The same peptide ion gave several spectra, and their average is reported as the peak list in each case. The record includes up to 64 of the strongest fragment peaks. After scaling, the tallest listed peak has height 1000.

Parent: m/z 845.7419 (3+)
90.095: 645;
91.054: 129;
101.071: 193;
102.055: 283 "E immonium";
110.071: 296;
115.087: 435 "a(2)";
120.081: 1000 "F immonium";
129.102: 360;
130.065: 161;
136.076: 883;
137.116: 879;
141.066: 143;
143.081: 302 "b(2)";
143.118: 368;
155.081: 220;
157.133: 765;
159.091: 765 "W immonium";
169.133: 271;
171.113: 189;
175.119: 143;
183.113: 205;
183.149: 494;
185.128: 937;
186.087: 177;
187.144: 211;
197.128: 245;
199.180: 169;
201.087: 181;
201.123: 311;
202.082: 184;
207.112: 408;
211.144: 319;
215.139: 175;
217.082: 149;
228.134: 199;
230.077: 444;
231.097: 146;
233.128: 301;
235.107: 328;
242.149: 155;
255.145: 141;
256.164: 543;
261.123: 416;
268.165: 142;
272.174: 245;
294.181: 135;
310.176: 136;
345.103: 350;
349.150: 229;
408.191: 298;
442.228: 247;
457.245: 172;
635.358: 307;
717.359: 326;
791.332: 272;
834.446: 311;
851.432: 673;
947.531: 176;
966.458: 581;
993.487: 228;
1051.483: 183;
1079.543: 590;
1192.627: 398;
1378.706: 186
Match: AANDDLLNSFWLLDSE(cam)K(cam)GEAR(cam) (10%); alternatively AANDDLLNSFWLLDSEK(cam)GE(cam)AR(cam) (10%); alternatively AANDDLLNSFWLLD(cam)SEK(cam)GEAR(cam) (10%); alternatively AANDD(cam)LLNSFWLLDSEK(cam)GEAR(cam) (5%); alternatively none of these (65%)

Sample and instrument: Species: Escherichia coli. Acquired with HCD fragmentation.